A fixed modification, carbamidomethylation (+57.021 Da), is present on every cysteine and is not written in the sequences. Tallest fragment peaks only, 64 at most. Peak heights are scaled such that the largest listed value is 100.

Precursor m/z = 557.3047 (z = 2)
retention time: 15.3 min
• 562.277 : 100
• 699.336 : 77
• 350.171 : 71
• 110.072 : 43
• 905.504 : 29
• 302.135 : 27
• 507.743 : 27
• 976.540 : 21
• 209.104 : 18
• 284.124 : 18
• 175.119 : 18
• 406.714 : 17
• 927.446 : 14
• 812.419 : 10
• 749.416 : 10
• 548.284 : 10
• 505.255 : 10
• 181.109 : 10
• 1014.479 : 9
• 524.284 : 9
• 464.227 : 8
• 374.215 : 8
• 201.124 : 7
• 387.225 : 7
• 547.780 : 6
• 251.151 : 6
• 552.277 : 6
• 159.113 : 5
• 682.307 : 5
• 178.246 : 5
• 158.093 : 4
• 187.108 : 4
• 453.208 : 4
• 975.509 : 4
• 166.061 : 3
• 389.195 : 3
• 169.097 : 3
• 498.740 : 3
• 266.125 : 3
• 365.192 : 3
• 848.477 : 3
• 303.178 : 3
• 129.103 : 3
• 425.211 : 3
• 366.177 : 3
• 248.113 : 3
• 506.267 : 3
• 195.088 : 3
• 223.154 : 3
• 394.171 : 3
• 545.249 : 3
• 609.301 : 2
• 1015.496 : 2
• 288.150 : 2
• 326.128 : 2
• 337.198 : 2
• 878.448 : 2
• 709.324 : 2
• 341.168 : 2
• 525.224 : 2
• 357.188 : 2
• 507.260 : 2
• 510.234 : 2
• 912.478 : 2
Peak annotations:
175.119 y1
749.416 y7
848.477 y8
905.504 y9
976.540 y10
209.104 b2
266.125 b3
365.192 b4
158.093 y1-NH3
248.113 b3-H2O
181.109 a2
337.198 a4
387.225 int VSVT
110.072 imm. H
ID: HAGVSVTTVSR
Assignment confidence: almost certain, 99%
Modifications: none | Formula: C46H80N16O16 | Precursor error: +0.9 ppm | Backbone bonds with an ion: 5 of 10 | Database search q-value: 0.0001 | Observed mass: 1112.595 Da

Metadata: The sample material stems from Moorella thermoacetica ATCC 39073. Sample conditions: strain: ATCC 39073. Protease: trypsin. Instrument: Orbitrap Fusion Lumos (fragmentation by HCD).